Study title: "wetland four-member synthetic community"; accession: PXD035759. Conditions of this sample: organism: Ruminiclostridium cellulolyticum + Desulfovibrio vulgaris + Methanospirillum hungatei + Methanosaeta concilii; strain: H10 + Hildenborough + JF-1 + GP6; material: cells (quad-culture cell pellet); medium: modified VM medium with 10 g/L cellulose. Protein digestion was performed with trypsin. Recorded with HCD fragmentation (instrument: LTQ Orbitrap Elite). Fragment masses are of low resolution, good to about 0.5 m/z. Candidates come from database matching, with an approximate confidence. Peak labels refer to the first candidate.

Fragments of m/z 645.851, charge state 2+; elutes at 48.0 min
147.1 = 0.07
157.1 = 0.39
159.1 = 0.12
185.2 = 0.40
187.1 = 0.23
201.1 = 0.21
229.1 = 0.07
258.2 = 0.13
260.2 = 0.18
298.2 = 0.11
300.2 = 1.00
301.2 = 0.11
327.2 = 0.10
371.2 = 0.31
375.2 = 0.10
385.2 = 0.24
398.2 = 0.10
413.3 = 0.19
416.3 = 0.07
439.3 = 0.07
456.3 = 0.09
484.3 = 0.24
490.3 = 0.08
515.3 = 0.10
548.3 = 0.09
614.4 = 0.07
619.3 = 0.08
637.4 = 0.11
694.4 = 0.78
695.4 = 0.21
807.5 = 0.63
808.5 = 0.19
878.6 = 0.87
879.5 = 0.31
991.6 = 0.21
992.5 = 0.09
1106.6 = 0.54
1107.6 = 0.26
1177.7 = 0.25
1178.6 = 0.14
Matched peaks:
y1: 147.1
y2: 260.2
y3: 375.2
y4: 490.3
y5: 637.4
y6: 694.4
y7: 807.5
y8: 878.6
y9: 991.6
y10: 1106.6
y11: 1177.7
b2: 185.2
b3: 300.2
b4: 413.3
b5: 484.3
y5-H2O: 619.3
a2: 157.1
a4: 385.2
a5: 456.3
y6 isotope: 695.4
y7 isotope: 808.5
y8 isotope: 879.5
y9 isotope: 992.5
y10 isotope: 1107.6
y11 isotope: 1178.6
Proposed peptides:
1. IADIALGFDDLK (prob. 0.99)
PTMs: none
Theoretical neutral mass: 1289.6867 Da
From protein: Aldose 1-epimerase (Ccel_1431, B8I1I7)
Protein positions: 51-62
Organism: Ruminiclostridium cellulolyticum
Measured neutral mass: 1289.687 Da
Order taken from the database: none